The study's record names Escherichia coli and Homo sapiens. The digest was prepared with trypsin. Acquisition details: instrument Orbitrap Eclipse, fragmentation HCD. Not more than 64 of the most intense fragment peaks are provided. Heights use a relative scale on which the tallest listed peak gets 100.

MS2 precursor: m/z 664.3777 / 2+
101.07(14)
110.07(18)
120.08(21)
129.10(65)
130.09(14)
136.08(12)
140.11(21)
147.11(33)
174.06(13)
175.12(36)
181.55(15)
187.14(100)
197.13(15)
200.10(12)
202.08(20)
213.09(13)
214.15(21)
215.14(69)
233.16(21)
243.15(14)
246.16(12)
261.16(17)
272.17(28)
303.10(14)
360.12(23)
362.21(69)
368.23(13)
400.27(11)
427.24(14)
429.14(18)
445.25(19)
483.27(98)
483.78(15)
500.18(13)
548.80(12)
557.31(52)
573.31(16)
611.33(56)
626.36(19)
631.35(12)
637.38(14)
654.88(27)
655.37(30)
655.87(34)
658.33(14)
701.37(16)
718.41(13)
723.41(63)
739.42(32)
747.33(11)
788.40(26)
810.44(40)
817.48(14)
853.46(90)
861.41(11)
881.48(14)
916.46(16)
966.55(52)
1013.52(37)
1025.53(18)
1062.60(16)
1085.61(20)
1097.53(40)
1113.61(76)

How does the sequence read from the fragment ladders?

Precursor record: m/z 664.3777 | charge 2+ | neutral mass 1326.741 Da.

From a start of water plus a proton (19.018), the y ions read from the C-terminal end:
y1 175.12: +156.10 = R
y2 272.17: +97.05 = P
y4 483.27: +211.10 = maybe N + P; order not shown
y5 611.33: +128.06 = Q
y6 739.42: +128.09 = K
y7 853.46: +114.04 = N
y8 966.55: +113.09 = L/I
y9 1113.61: +147.06 = F
Spacing between the final y ion and MH+: 214.14 = maybe L/I + T; order not shown

b series | from N-terminus | start H+ (1.007):
b2 215.14: +214.13 = maybe L/I + T; order not shown
b3 362.21: +147.07 = F

Combined: <gap 214.13>FLNKQ<gap 211.10>PR. These steps give only the mass of each gap. Read L as L or I.

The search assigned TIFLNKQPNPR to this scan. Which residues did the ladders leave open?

214.13: TI, 214.132 by calculation
211.10: PN, 211.096 by calculation
Calculated mass 1326.741 Da; observed 1326.741 Da.

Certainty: 99%
Peak annotations:
| m/z | ion |
|---|---|
| 101.07 | Imm-Q |
| 120.08 | Imm-F |
| 175.12 | y1 |
| 187.14 | a2 |
| 197.13 | b2-H2O |
| 215.14 | b2 |
| 233.16 | internal IF-CO |
| 243.15 | internal NK |
| 261.16 | internal IF |
| 272.17 | y2 |
| 362.21 | b3 |
| 427.24 | y7++ |
| 483.27 | y4 |
| 483.78 | y8++ |
| 548.80 | y9-NH3++ |
| 557.31 | y9++ |
| 611.33 | y5 |
| 655.37 | prec-H2O++ |
| 655.87 | prec-NH3++ |
| 739.42 | y6 |
| 853.46 | y7 |
| 966.55 | y8 |
| 1113.61 | y9 |